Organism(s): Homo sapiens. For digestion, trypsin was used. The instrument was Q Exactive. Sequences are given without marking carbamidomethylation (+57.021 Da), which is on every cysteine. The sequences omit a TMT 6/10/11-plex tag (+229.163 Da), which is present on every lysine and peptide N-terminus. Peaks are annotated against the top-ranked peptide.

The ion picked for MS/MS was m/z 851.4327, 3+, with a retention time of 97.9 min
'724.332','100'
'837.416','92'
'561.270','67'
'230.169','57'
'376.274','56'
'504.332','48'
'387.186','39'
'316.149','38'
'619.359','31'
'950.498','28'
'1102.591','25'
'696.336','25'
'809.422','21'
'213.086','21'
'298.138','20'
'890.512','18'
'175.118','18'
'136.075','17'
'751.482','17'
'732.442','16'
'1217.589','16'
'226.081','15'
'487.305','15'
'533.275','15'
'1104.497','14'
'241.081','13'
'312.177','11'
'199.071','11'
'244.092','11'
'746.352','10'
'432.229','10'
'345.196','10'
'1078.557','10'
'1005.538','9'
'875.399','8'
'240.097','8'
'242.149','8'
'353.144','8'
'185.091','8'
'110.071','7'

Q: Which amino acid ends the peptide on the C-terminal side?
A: It is lysine (K).

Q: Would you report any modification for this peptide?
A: Modifications to report: none.

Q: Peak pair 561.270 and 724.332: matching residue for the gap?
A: The separation is 163.062, consistent with tyrosine (Y) at residue mass 163.063.

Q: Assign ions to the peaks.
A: 376.27 y1; 504.33 y2; 619.36 y3; 732.44 y4; 890.51 y6; 1005.54 y7; 1102.59 y8; 345.20 b1; 432.23 b2; 561.27 b3; 724.33 b4; 837.42 b5; 950.50 b6; 1078.56 b7; 487.31 y2-NH3; 533.28 a3; 696.34 a4; 809.42 a5; 185.09 int PD-CO; 213.09 int PD; 226.08 int EN-H2O; 242.15 int LQ; 244.09 int EN; 387.19 int DGTL; 136.08 Imm-Y; 230.17 tag ion

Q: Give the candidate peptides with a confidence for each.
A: DSEYLLQENEPDGTLDQK
Estimated probability: 0.99
Alternatives: none

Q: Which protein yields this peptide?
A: ATP-dependent DNA/RNA helicase DHX36 (DHX36, Q9H2U1), residues 166 to 183.

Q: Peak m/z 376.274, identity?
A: The ion observed at m/z 376.274 is y1. It represents the last residue (K), charge 1+.

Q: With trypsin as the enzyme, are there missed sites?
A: There are none.

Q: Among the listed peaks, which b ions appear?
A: b1, b2, b3, b4, b5, b6 and b7.